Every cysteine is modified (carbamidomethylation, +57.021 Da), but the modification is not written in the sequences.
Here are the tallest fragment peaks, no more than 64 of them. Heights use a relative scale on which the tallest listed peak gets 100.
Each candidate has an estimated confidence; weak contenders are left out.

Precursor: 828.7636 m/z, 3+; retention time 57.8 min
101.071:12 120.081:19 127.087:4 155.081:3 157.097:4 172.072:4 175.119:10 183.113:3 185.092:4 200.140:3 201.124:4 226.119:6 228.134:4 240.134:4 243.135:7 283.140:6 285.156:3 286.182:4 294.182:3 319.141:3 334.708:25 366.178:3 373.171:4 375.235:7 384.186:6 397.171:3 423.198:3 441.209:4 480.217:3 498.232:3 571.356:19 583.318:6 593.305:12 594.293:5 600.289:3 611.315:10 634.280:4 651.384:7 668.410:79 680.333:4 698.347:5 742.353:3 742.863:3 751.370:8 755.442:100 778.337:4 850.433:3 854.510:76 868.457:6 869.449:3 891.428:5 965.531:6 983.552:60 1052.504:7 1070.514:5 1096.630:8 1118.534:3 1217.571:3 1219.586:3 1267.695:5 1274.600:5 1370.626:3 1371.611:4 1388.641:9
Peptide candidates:
#1 GPQTGGISGLDSFGNLEVSPPVTVR (firm)
Mods: none
Formula: C108H174N30O37
Explained intensity: 92%
Cleavages seen: 19 of 24
From protein: Protein-arginine deiminase type-4 (PADI4, Q9UM07)
Residues whose order the peaks leave open: G1-P2, G9-L10, D11-S12, P21-V22, T23-V24
Assignments:
imm(Q): 101.071
imm(F): 120.081
a2: 127.087
b2: 155.081
internal SP-CO: 157.097
internal GN: 172.072
y1: 175.119
internal IS-H2O: 183.113
internal SP: 185.092
internal NL-CO: 200.140
internal IS: 201.124
internal PQ: 226.119
internal NL: 228.134
internal LE: 243.135
b3: 283.140
internal GNL: 285.156
y5++: 286.182
internal PPV: 294.182
internal FGN: 319.141
y6++: 334.708
b4-H2O: 366.178
internal SGLD: 373.171
y3: 375.235
b4: 384.186
b5-H2O: 423.198
b5: 441.209
b6-H2O: 480.217
b6: 498.232
y5: 571.356
a7: 583.318
b7-H2O: 593.305
b7-NH3: 594.293
b7: 611.315
y6-NH3: 651.384
y6: 668.410
b8-H2O: 680.333
b8: 698.347
y7: 755.442
y8: 854.510
b10: 868.457
y9: 983.552
b12-H2O: 1052.504
b12: 1070.514
y10: 1096.630
b13: 1217.571
y12: 1267.695
b14: 1274.600
b15-H2O: 1370.626
b15-NH3: 1371.611
b15: 1388.641

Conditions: The protein sample was treated with trypsin for digestion. Fragmentation by HCD; spectra measured on Q Exactive.